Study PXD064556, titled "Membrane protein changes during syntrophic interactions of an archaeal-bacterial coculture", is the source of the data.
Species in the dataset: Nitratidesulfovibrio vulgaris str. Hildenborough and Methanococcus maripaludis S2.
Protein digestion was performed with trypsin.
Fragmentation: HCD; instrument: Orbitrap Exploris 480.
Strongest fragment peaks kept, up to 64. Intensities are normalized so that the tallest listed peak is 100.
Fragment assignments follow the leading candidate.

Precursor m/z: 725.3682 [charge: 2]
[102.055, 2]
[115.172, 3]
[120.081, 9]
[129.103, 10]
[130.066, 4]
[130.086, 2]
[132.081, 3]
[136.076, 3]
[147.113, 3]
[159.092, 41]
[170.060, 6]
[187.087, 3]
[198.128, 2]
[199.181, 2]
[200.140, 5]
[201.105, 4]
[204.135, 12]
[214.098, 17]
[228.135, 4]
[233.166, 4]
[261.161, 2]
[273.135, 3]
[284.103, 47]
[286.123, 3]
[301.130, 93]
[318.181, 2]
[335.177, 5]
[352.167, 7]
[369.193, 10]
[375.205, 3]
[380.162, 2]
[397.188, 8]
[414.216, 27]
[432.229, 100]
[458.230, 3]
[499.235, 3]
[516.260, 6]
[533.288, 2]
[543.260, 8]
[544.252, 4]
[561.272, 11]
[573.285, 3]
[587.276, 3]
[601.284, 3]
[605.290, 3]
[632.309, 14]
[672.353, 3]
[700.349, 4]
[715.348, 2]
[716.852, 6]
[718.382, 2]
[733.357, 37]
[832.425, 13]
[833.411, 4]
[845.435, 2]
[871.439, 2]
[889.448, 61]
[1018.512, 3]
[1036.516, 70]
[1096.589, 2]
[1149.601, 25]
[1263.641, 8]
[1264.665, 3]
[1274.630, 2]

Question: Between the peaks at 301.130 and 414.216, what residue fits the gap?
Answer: Taking the difference yields 113.086, in agreement with leucine or isoleucine (L/I), residue mass 113.084.

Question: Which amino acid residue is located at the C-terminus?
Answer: K, that is, lysine.

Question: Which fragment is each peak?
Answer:
y1 147.113
y2 204.135
y3 335.177
y4 432.229
y6 632.309
y7 733.357
y8 832.425
y10 1036.516
y11 1149.601
y12 1263.641
b2 301.130
b3 414.216
y1-H2O 129.103
y1-NH3 130.086
y5-H2O 543.260
y7-H2O 715.348
b2-NH3 284.103
b3-NH3 397.188
b4-NH3 544.252
b5-NH3 601.284
b6-NH3 700.349
a2 273.135
precursor-NH3(2+) 716.852
int NI-CO 200.140
int NI 228.135
int IF-CO 233.166
int IF 261.161
int PMG 286.123
int IFG 318.181
int NIF 375.205
imm(E) 102.055
imm(F) 120.081
imm(W) 159.092

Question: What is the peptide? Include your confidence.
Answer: WNIFGVTAEPMGK, 99%

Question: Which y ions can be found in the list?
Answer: y1, y2, y3, y4, y6, y7, y8, y10, y11 and y12.

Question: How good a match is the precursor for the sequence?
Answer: Theoretical m/z 725.3634; mass error +6.6 ppm.

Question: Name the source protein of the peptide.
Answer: Lysine--tRNA ligase (lysS, P0CW67, Methanococcus maripaludis), residues 223 to 235.